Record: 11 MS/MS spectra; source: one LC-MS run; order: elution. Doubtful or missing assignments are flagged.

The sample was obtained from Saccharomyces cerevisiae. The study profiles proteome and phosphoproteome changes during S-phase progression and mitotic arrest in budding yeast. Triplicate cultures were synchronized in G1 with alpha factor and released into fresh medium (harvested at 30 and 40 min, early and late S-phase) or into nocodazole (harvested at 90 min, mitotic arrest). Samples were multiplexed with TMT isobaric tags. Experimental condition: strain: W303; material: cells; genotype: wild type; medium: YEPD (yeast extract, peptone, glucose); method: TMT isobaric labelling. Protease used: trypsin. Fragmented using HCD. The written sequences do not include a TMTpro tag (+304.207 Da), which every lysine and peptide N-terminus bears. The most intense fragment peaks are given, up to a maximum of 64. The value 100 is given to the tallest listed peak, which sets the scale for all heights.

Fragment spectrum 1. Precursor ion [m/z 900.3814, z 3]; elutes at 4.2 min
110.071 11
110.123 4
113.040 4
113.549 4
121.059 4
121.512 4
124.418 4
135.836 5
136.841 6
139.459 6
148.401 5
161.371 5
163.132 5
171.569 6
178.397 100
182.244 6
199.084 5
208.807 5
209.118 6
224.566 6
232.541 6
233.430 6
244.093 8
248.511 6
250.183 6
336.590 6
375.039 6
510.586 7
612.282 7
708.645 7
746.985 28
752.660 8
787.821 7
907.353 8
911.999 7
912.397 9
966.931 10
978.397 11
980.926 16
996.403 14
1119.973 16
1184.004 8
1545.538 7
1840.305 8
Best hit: no reliable match
Precursor neutral mass: 2698.122 Da

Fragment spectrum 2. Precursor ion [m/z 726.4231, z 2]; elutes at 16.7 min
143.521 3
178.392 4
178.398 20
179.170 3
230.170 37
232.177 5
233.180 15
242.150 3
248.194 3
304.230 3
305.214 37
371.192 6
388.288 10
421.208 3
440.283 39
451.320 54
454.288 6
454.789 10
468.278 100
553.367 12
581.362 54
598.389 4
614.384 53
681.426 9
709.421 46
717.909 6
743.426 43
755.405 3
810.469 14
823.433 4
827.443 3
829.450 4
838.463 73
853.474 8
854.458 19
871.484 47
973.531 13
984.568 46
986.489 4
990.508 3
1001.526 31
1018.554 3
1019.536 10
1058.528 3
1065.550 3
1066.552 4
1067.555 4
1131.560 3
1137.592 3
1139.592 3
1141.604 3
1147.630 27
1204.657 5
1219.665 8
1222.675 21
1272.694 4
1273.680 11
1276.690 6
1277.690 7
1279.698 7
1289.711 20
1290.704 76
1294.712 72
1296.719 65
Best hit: no peptide assigned
Precursor neutral mass: 1450.832 Da

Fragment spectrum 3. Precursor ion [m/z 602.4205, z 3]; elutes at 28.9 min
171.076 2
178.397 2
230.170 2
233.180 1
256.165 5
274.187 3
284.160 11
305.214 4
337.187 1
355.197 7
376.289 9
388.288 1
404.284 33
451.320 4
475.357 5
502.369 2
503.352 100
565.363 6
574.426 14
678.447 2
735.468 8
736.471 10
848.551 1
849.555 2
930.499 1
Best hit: none found
Precursor neutral mass: 1804.240 Da

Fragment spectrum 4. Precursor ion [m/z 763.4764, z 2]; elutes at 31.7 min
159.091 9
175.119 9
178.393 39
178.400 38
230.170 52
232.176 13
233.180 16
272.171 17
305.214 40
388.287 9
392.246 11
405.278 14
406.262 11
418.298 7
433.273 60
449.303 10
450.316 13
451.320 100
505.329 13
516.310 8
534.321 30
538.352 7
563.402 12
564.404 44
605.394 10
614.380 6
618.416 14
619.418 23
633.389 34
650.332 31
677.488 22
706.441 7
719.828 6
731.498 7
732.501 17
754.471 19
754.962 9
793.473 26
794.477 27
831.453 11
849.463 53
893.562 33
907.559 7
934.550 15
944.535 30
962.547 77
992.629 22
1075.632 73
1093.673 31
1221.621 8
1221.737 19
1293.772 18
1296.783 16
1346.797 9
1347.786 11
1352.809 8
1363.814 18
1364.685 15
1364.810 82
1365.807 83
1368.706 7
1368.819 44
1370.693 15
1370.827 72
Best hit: QTVESLIK
Match probability: 85%
Modified residues: only the fixed ones
Formula: C56[13C]14H122N12[15N]4O20
Theoretical neutral mass: 1524.9372 Da
Mass error: +0.7 ppm
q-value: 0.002
Precursor neutral mass: 1524.938 Da
Order taken from the database: E4-S5
Peak identities: 305.214 -> cleaved tag, 405.278 -> a(1), 433.273 -> b(1), 451.320 -> y(1), 516.310 -> b(2)-H2O, 534.321 -> b(2), 564.404 -> y(2), 605.394 -> a(3), 633.389 -> b(3), 677.488 -> y(3), 754.471 -> precursor-H2O^2, 754.962 -> precursor-NH3^2, 831.453 -> b(5)-H2O, 849.463 -> b(5), 893.562 -> y(5), 934.550 -> a(6), 944.535 -> b(6)-H2O, 962.547 -> b(6), 992.629 -> y(6), 1075.632 -> b(7), 1093.673 -> y(7)

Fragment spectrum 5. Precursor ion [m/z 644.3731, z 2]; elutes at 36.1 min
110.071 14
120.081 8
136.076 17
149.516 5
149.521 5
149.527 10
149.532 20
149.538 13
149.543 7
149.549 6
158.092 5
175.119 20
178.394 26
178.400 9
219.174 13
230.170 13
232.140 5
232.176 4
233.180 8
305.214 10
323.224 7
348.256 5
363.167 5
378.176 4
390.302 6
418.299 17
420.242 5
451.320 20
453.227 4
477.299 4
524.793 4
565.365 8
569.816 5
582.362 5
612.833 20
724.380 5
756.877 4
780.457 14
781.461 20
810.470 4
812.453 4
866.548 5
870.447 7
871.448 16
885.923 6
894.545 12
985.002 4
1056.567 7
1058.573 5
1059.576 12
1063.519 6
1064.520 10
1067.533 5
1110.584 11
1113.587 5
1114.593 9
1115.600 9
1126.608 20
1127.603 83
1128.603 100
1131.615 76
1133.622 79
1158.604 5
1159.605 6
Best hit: unidentified
Precursor neutral mass: 1286.732 Da

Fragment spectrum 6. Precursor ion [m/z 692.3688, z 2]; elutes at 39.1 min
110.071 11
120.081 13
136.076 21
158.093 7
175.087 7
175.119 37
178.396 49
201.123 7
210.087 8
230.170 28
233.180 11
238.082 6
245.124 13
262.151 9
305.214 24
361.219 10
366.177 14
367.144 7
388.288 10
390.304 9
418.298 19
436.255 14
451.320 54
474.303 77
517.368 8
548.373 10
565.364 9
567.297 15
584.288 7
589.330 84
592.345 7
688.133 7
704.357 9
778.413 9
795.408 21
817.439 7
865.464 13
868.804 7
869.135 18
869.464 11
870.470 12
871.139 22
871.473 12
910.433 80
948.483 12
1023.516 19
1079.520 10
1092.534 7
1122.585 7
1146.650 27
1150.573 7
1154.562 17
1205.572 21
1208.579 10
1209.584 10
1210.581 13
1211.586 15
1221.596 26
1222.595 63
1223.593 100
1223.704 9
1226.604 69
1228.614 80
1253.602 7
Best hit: not identified
Precursor neutral mass: 1382.723 Da

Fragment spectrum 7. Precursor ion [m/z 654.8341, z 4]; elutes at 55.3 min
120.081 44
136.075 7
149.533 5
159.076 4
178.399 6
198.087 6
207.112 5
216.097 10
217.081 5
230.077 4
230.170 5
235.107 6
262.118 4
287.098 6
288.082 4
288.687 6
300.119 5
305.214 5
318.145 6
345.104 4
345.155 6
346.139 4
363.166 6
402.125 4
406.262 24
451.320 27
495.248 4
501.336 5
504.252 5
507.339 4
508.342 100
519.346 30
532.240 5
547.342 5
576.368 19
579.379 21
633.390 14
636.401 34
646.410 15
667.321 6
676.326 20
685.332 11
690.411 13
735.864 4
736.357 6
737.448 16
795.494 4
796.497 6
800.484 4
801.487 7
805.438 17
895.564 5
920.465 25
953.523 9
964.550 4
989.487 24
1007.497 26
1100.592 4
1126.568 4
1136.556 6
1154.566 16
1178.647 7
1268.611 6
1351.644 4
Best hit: no peptide assigned
Precursor neutral mass: 2615.307 Da

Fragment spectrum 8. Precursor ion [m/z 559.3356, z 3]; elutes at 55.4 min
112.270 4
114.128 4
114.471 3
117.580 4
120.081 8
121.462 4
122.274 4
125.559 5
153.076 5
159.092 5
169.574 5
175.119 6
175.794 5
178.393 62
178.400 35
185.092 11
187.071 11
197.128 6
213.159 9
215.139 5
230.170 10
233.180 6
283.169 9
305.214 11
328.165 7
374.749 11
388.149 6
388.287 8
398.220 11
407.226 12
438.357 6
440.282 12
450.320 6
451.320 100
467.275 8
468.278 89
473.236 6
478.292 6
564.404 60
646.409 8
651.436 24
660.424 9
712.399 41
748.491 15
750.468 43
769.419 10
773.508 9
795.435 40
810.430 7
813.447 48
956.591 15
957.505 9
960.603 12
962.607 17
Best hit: YPFTIGELK
Match probability: 95%
Modified residues: only the fixed ones
Formula: C68[13C]14H128N12[15N]4O20
Theoretical neutral mass: 1674.9842 Da
Mass error: +0.5 ppm
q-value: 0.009
Precursor neutral mass: 1674.985 Da
Order taken from the database: P2-F3, G6-E7
Peak identities: 120.081 -> immonium F, 187.071 -> internal GE, 197.128 -> internal TI-H2O, 215.139 -> internal TI, 305.214 -> cleaved tag, 440.282 -> a(1), 451.320 -> y(1), 468.278 -> b(1), 564.404 -> y(2), 712.399 -> b(3), 750.468 -> y(4), 795.435 -> b(4)-H2O, 813.447 -> b(4)

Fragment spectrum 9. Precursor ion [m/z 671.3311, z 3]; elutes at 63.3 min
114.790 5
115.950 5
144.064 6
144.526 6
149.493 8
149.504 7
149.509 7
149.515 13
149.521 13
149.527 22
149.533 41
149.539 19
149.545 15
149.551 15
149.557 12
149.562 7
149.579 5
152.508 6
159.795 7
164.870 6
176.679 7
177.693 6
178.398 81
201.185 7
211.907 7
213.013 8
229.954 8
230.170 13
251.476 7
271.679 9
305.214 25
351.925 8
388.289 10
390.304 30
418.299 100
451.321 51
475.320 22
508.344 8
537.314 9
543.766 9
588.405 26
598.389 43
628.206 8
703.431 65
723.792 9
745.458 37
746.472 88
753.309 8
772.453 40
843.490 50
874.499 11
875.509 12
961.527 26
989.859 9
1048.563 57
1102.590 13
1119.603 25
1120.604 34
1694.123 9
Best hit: no confident match
Precursor neutral mass: 2010.971 Da

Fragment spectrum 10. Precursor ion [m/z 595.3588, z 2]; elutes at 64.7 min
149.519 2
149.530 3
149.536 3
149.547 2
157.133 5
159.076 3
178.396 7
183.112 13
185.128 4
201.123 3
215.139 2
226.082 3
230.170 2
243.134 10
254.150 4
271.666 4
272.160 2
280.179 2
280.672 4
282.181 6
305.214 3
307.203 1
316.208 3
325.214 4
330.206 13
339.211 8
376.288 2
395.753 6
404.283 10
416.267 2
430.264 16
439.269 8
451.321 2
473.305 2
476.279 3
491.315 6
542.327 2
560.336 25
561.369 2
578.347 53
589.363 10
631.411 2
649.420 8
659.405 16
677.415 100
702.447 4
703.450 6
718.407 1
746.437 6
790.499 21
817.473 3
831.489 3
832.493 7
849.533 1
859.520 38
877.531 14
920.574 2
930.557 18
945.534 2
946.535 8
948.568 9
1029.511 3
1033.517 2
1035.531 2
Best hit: NGLLENIL
Match probability: 65%
Precursor neutral mass: 1188.703 Da
Peak identities: 305.214 -> cleaved tag, 476.279 -> b(2), 561.369 -> a(3), 589.363 -> b(3), 702.447 -> b(4), 831.489 -> b(5), 945.534 -> b(6)

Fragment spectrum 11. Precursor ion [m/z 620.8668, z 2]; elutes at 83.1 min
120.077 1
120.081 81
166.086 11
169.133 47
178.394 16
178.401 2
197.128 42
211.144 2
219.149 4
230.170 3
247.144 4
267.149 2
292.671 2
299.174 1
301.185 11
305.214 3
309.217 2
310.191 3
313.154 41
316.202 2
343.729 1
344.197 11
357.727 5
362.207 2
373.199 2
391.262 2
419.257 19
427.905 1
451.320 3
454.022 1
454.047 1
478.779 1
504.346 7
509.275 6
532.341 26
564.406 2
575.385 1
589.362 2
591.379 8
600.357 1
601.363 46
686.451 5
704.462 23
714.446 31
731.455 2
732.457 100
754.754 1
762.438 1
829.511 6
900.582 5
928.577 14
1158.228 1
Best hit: no peptide assigned
Precursor neutral mass: 1239.719 Da